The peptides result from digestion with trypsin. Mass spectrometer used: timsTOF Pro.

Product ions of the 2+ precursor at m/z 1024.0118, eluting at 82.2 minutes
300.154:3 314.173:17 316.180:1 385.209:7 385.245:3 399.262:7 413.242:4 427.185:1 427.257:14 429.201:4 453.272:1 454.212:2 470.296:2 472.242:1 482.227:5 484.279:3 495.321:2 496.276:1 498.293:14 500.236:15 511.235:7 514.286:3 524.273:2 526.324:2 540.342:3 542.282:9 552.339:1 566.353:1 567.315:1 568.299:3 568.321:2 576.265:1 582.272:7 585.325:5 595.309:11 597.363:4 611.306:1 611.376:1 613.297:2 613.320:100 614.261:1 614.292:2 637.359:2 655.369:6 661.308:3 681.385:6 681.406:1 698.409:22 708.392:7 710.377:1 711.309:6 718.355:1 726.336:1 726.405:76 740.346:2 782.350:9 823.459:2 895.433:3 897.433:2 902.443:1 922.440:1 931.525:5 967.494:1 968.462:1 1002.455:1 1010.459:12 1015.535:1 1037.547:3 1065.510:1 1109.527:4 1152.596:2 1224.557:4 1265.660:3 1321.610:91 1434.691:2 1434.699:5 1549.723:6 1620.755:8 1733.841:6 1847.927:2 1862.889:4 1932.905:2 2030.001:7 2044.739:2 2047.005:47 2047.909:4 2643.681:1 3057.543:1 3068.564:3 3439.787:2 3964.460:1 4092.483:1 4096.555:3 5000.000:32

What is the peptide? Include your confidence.
- IGDIIDVPDVDIAEAGC[+57.0215]FK, secure

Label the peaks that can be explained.
| m/z | ion |
|---|---|
| 454.212 | y3 |
| 511.235 | y4 |
| 582.272 | y5 |
| 711.309 | y6 |
| 782.350 | y7 |
| 895.433 | y8 |
| 1010.459 | y9 |
| 1109.527 | y10 |
| 1224.557 | y11 |
| 1321.610 | y12 |
| 661.308 | y12^2 |
| 726.405 | b7 |
| 823.459 | b8 |
| 1037.547 | b10 |
| 1265.660 | b12 |
| 708.392 | b7-H2O |
| 698.409 | a7 |
| 2047.005 | p |
| 300.154 | DIA internal |
| 314.173 | IAE internal |
| 385.209 | IAEA internal |
| 427.185 | DVPD internal |
| 429.201 | DIAE internal |
| 611.306 | PDVDIA internal |

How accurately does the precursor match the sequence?
Calculation gives m/z 1024.0063, hence an error of +5.4 ppm.

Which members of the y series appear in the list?
y3, y4, y5, y6, y7, y8, y9, y10, y11 and y12.